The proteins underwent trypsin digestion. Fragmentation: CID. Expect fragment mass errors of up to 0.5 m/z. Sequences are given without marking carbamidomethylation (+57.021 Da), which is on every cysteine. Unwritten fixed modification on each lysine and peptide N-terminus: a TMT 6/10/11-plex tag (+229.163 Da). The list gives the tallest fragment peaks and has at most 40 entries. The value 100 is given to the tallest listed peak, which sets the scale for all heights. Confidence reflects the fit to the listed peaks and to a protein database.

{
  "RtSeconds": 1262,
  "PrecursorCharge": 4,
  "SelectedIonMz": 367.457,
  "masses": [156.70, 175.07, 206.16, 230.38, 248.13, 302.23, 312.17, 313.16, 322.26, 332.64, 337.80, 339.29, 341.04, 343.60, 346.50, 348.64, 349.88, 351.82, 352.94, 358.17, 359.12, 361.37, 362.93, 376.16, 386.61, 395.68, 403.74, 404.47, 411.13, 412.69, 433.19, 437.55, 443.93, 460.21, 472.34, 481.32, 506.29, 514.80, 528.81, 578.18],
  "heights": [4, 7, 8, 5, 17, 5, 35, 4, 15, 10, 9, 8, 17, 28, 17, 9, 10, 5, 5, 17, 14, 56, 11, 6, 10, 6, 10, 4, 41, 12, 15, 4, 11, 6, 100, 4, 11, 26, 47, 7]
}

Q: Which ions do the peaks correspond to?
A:
175.07 → y1
312.17 → y2
156.70 → y2++
411.13 → y3
206.16 → y3++
348.64 → y6++
412.69 → y7++
481.32 → y8++
506.29 → b2
322.26 → b3++
386.61 → b4++
443.93 → b5++
472.34 → b6++
528.81 → b7++
362.93 → p-H2O++++

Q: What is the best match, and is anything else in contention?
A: YLHENGIVHR
Confidence: 0.99
Next best: none close

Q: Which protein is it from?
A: Calcium/calmodulin-dependent protein kinase type IV (Camk4, P08414), residues 150 to 159 (other genes whose proteins hold it: 1).